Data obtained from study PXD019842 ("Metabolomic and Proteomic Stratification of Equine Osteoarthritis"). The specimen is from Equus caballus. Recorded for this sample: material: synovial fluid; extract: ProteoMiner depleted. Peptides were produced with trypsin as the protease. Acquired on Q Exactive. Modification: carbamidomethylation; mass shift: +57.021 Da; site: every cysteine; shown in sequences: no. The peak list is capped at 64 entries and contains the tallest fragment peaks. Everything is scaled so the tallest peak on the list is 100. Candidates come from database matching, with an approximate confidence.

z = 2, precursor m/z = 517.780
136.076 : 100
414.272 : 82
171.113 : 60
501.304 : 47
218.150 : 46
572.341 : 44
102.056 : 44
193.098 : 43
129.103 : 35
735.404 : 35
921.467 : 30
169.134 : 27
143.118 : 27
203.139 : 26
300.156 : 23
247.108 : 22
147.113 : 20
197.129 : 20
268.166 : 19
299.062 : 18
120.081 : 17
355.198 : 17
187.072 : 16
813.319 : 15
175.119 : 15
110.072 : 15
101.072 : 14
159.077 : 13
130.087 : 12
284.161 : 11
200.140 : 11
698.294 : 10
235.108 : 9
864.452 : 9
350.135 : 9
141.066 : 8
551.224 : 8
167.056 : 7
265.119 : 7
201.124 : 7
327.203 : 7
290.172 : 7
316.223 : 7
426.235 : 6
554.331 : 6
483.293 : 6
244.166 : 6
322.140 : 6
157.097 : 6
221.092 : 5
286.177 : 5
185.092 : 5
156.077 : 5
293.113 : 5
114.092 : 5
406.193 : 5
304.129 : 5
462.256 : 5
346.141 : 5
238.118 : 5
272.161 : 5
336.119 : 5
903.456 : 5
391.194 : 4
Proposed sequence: LGQ(+0.98)YASPVAK
Confidence in the match: 0.99
Lower-ranked matches: nothing close
PTMs: deamidation on Q3 | Elemental formula: C47H75N11O15 | Theoretical neutral mass: 1033.5444 Da | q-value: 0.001 | Observed mass: 1033.545 Da
Matched peaks:
129.103  y1-H2O
130.087  y1-NH3
136.076  imm(Y)
141.066  int. AS-H2O
143.118  a2
147.113  y1
157.097  int. SP-CO
159.077  int. AS
169.134  int. PV-CO
171.113  b2
185.092  int. SP
187.072  int. GQ(+0.98)
197.129  int. PV
200.140  y2-H2O
201.124  y2-NH3
218.150  y2
235.108  int. YA
265.119  int. Q(+0.98)Y-CO
268.166  int. PVA
272.161  a3
284.161  int. SPV
293.113  int. Q(+0.98)Y
300.156  b3
304.129  int. YAS-H2O
322.140  int. YAS
350.135  int. GQ(+0.98)Y
355.198  int. ASPV
414.272  y4
483.293  y5-H2O
501.304  y5
554.331  y6-H2O
572.341  y6
735.404  y7
864.452  y8
903.456  y9-H2O
921.467  y9